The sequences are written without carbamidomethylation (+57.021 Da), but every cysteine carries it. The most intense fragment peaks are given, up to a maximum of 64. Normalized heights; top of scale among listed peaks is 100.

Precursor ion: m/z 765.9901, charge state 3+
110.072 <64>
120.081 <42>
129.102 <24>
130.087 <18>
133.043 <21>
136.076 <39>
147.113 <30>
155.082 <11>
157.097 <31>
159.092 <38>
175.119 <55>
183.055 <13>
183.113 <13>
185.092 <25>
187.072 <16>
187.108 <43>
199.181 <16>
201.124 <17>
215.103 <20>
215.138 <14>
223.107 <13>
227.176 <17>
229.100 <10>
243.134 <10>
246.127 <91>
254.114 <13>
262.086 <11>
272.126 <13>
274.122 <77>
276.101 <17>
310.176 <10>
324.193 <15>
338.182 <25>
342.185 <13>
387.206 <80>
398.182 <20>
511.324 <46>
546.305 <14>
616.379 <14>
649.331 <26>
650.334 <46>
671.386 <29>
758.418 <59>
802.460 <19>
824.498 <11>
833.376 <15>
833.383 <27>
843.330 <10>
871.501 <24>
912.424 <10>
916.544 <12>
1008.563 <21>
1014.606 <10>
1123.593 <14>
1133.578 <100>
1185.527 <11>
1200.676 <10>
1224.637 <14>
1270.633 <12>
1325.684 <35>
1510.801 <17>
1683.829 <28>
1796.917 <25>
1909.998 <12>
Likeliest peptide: SPSYFNM(ox)MECEMVQHYVK [0.45]; else SPSYFNMMECEM(ox)VQHYVK [0.25]; else SPSYFNMM(ox)ECEMVQHYVK [0.15]
Assignments, assuming the first:
110.072 <64> [immonium H]
120.081 <42> [immonium F]
129.102 <24> [y1-H2O]
130.087 <18> [y1-NH3]
133.043 <21> [immonium C(cam)]
136.076 <39> [immonium Y]
147.113 <30> [y1]
155.082 <11> [?]
157.097 <31> [a2]
159.092 <38> [?]
175.119 <55> [?]
183.055 <13> [?]
183.113 <13> [?]
185.092 <25> [b2]
187.072 <16> [?]
187.108 <43> [?]
199.181 <16> [?]
201.124 <17> [?]
215.103 <20> [?]
215.138 <14> [?]
223.107 <13> [?]
227.176 <17> [?]
229.100 <10> [?]
243.134 <10> [?]
246.127 <91> [?]
254.114 <13> [b3-H2O]
262.086 <11> [?]
272.126 <13> [b3]
274.122 <77> [?]
276.101 <17> [?]
310.176 <10> [?]
324.193 <15> [?]
338.182 <25> [?]
342.185 <13> [?]
387.206 <80> [?]
398.182 <20> [?]
511.324 <46> [?]
546.305 <14> [y4]
616.379 <14> [?]
649.331 <26> [?]
650.334 <46> [?]
671.386 <29> [?]
758.418 <59> [?]
802.460 <19> [?]
824.498 <11> [?]
833.376 <15> [?]
833.383 <27> [?]
843.330 <10> [b7]
871.501 <24> [?]
912.424 <10> [?]
916.544 <12> [?]
1008.563 <21> [?]
1014.606 <10> [?]
1123.593 <14> [?]
1133.578 <100> [?]
1185.527 <11> [?]
1200.676 <10> [?]
1224.637 <14> [?]
1270.633 <12> [?]
1325.684 <35> [?]
1510.801 <17> [?]
1683.829 <28> [?]
1796.917 <25> [?]
1909.998 <12> [?]

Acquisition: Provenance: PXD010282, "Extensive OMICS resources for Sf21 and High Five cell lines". Species listed for the study: Spodoptera frugiperda and Trichoplusia ni. Sample conditions: strain: Sf21; material: cells; extract: tryptic peptides, high pH reversed-phase prefractionated; method: MaxQuant Andromeda peak list, HCD FTMS. Digestion enzyme: trypsin. Fragments with a clear isotope pattern were recalculated as singly charged ions.